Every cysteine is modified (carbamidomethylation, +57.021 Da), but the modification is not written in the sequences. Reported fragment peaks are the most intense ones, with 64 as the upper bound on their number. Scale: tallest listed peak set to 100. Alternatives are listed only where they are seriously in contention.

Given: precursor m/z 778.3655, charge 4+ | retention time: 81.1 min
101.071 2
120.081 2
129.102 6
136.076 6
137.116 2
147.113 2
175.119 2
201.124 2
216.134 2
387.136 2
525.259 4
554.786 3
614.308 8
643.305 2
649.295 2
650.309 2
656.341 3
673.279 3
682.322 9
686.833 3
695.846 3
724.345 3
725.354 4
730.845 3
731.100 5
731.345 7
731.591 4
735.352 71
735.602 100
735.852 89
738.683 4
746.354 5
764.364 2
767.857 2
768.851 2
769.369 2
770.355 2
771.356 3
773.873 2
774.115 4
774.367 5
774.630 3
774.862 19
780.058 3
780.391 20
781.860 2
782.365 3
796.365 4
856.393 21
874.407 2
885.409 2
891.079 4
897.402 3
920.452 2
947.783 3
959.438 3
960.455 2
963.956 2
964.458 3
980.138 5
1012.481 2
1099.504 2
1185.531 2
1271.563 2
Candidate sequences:
#1 GDPGLGERDWTSKYGQGAGEGSTREWASR (prob. 90%)
Mods: none
Monoisotopic mass: 3109.4238 Da
Precursor mass error: +2.9 ppm
Share of listed intensity explained: 72%
Backbone bonds with an ion: 12 of 28
Organism: Homo sapiens
Measured neutral mass: 3109.433 Da
Order not fixed by the main ion series: G1-D2, G4-L5, G6-D9, W10-T11, G17-E20, G21-S28
Annotated peaks:
175.12 → y1
525.26 → y9^2
682.32 → y13^2
746.35 → y14^2
774.86 → y15^2
856.39 → y16^2
963.96 → y18^2
738.68 → y20^3
891.08 → y24^3
947.78 → y26^3
980.14 → y27^3
735.35 → y27^4
897.40 → b9
1271.56 → b12
781.86 → b14^2
874.41 → b16^2
764.36 → b8-H2O
101.07 → immonium Q
136.08 → immonium Y
735.60 → y27^4+i
735.85 → y27^4+2i
782.37 → b14^2+i
964.46 → y18^2+i

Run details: Sample from Homo sapiens. The sample: material: prostate tissue, FFPE radical prostatectomy; extract: whole cell protein extract, FASP digest; method: super-SILAC spike-in, SAX fractionation, Q Exactive. Proteins were proteolysed with trypsin. Note that fragmentation was by HCD.